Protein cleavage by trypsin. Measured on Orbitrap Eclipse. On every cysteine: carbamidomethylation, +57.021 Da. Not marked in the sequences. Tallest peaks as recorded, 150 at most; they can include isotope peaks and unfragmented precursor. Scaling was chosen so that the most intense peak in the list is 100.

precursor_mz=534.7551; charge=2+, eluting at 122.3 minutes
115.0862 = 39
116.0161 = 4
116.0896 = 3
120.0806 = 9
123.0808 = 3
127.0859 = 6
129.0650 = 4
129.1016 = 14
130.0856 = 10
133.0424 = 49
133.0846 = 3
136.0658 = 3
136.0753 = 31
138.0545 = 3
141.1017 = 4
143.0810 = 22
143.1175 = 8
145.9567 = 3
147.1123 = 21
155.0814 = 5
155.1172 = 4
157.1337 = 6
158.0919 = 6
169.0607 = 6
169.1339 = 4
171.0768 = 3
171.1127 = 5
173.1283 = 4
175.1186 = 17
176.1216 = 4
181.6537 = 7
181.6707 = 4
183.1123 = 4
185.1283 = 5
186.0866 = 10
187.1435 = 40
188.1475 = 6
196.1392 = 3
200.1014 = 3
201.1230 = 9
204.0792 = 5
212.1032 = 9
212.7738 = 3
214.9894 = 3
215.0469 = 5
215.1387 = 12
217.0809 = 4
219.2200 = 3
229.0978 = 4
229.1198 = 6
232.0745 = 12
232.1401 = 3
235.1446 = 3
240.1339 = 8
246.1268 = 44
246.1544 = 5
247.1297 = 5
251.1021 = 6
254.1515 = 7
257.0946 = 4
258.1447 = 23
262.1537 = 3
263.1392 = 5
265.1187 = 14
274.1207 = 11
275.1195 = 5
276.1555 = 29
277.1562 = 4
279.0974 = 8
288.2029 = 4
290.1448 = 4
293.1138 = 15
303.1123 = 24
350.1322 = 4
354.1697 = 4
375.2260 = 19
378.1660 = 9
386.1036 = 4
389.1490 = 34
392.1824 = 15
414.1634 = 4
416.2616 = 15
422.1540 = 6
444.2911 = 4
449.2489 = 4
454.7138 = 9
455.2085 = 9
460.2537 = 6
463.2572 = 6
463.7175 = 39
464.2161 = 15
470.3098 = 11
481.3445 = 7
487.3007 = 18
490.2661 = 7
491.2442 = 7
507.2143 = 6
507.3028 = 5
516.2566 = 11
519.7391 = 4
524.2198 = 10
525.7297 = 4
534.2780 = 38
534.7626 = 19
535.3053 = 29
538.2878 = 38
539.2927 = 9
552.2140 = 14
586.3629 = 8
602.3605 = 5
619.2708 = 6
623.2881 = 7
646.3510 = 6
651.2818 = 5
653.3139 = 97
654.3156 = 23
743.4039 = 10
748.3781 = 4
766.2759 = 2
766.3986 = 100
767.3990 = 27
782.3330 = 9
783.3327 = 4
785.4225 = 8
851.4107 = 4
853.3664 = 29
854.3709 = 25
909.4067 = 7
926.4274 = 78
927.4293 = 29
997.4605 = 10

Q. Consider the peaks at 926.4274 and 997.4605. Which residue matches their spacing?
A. Delta = 71.0331; match: alanine (A) (residue mass 71.0371).

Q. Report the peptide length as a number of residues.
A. It has 9 residues.

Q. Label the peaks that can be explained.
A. a2 (115.09); a2 iso1 (116.09); y1-H2O (129.10); y1-NH3 (130.09); C(cam) immonium (133.04); Y immonium (136.08); b2 (143.08); y1 (147.11); int LD-CO (201.12); int AC-CO (204.08); int LD (229.12); int AC (232.07); int YV-CO (235.14); int CL-CO (246.13); int CL-CO iso1 (247.13); int DY-CO (251.10); y2-H2O (258.14); int YV (263.14); int CL (274.12); a3 (275.12); y2 (276.16); y2 iso1 (277.16); int DY (279.10); b3 (303.11); y3 (375.23); int DYV (378.17); int CLD (389.15); int LDY (392.18); y7-H2O(2+) (454.71); y7-NH3(2+) (455.21); y7(2+) (463.72); y7(2+) iso1 (464.22); y4 (538.29); y4 iso1 (539.29); int CLDY (552.21); y5 (653.31); y5 iso1 (654.32); y6 (766.40); y6 iso1 (767.40); y7-NH3 (909.41); y7 (926.43); y7 iso1 (927.43); y8 (997.46)

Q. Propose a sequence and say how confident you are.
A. AACLDYVEK
Reliability: high, 99%
Not ruled out: nothing close

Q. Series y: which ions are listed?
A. y1, y2, y3, y4, y5, y6, y7 and y8.

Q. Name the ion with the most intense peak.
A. The m/z 766.3986 peak is y6, meaning the last 6 residues (LDYVEK), charge 1+.

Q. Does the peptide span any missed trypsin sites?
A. Zero missed sites.

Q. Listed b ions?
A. b2 and b3.